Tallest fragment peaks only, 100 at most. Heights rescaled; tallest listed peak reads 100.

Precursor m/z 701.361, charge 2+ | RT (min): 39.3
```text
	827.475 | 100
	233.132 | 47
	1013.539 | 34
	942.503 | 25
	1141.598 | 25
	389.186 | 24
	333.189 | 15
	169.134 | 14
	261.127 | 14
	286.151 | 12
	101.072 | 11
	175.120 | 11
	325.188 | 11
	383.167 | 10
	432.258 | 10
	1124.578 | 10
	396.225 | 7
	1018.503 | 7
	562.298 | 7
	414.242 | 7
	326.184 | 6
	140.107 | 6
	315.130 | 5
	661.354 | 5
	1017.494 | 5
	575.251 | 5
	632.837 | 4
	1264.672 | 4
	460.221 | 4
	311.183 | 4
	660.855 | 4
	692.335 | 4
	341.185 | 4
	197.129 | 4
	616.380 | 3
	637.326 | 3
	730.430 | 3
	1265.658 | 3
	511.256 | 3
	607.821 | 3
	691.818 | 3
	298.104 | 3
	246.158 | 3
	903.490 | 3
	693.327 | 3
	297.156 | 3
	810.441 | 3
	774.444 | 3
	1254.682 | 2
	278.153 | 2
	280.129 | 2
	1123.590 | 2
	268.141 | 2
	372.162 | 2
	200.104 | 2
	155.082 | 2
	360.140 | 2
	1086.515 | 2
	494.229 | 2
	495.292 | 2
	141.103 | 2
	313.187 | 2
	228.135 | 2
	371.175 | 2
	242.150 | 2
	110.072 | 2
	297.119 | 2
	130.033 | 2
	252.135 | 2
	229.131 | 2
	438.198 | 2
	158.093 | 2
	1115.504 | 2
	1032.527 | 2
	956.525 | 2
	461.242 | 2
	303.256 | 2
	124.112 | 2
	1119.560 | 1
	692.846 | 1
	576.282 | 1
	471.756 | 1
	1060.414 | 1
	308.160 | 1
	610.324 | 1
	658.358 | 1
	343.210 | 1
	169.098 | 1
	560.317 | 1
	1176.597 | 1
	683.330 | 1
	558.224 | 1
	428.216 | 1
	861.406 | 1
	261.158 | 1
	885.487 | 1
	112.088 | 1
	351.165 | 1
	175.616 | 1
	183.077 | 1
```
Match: M[+15.9949]LQADPNK[+56.0262]VSAR
Match probability: 0.90
Next best: nothing close
Mods: oxidation on M1 and propionylation on K8
Theoretical neutral mass: 1400.7082 Da
Explained intensity: 70%
Residues the ladder does not order: P6-N7
What each peak is: 101.072 -> immonium Q | 112.088 -> immonium R-NH3 | 158.093 -> y(1)-NH3 | 175.120 -> y(1) | 197.129 -> b(2)-CH4SO | 200.104 -> internal QA | 229.131 -> y(2)-NH3 | 233.132 -> a(2) | 242.150 -> internal LQ | 246.158 -> y(2) | 261.127 -> b(2) | 313.187 -> internal LQA | 315.130 -> internal QAD | 325.188 -> b(3)-CH4SO | 333.189 -> y(3) | 371.175 -> b(3)-H2O | 372.162 -> b(3)-NH3 | 389.186 -> b(3) | 396.225 -> b(4)-CH4SO | 414.242 -> y(7) 2+ | 428.216 -> internal LQAD | 432.258 -> y(4) | 460.221 -> b(4) | 471.756 -> y(8) 2+ | 495.292 -> internal PNK[+56.0262]V | 511.256 -> b(5)-CH4SO | 558.224 -> b(5)-NH3 | 562.298 -> y(10)-H2O 2+ | 575.251 -> b(5) | 616.380 -> y(5) | 692.846 -> precursor-NH3 2+ | 810.441 -> y(7)-NH3 | 827.475 -> y(7) | 942.503 -> y(8) | 1013.539 -> y(9) | 1123.590 -> y(10)-H2O | 1124.578 -> y(10)-NH3 | 1141.598 -> y(10) | 1254.682 -> y(11)

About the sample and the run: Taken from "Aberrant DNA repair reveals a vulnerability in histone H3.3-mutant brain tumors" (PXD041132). The sample was taken from Homo sapiens. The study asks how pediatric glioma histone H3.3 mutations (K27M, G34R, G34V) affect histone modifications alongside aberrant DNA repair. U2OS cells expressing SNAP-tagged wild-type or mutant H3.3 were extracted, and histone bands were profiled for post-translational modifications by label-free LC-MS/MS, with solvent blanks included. Experimental condition: strain: U2OS; material: cells (histone gel bands from total extract). Enzymatic digestion was performed using trypsin. Fragment spectra were generated by HCD and measured on Q Exactive HF.